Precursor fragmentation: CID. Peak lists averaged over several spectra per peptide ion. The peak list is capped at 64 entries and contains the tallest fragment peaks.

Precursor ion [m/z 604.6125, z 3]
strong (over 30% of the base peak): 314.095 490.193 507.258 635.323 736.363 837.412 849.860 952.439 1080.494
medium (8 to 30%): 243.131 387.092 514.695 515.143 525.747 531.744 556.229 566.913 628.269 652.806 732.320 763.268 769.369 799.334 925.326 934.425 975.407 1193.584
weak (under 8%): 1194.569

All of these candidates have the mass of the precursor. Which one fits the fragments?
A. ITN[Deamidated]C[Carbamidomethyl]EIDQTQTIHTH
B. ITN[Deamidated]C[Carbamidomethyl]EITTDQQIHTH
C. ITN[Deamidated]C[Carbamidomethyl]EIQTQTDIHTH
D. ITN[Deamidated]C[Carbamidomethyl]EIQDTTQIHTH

D, i.e. ITN[Deamidated]C[Carbamidomethyl]EIQDTTQIHTH. The matched b and y ions number 10 for A, 9 for B, 8 for C and 12 for D.

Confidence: 99%
Annotated peaks:
952.44: y(8)
849.86: y(14)^2+
837.41: y(7)
507.26: y(4)
1080.49: y(9)
736.36: y(6)
635.32: y(5)
490.19: b(4)
566.91: y(14)^3+
732.32: b(6)
799.33: y(13)^2+
243.13: int EI
531.74: y(9)-H2O^2+
652.81: y(11)-H2O^2+
934.43: y(8)-H2O
1193.58: y(10)
975.41: b(8)
1194.57: y(10) iso1